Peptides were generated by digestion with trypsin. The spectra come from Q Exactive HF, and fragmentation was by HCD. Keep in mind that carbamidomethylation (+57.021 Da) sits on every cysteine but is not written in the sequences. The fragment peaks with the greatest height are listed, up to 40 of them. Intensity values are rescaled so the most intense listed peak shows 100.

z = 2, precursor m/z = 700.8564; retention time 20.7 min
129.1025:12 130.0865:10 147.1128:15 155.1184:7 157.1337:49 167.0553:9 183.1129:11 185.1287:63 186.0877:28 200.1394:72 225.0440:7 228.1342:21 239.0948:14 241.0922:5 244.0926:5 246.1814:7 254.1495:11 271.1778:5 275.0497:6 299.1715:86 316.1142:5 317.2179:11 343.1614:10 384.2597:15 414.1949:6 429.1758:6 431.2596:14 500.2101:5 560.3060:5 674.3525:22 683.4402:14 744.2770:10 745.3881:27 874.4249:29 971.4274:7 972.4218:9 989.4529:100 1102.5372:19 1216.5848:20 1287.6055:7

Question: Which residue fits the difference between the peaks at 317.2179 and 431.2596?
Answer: A difference of 114.0417 is observed; it matches asparagine (N), residue mass 114.0429.

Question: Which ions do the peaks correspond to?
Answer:
147.1128 → y1+
246.1814 → y2+
317.2179 → y3+
431.2596 → y4+
560.3060 → y5+
674.3525 → y6+
745.3881 → y7+
874.4249 → y8+
989.4529 → y9+
1102.5372 → y10+
1216.5848 → y11+
1287.6055 → y12+
185.1287 → b2+
299.1715 → b3+
129.1025 → y1-H2O+
130.0865 → y1-NH3+
972.4218 → y9-NH3+
157.1337 → a2+
271.1778 → a3+
186.0877 → internal-AN
200.1394 → internal-NI-CO
228.1342 → internal-NI
244.0926 → internal-NE
316.1142 → internal-DEA
343.1614 → internal-NID
414.1949 → internal-ANID
429.1758 → internal-ANEN

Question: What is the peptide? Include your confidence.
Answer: LANIDEANENAVK - 0.99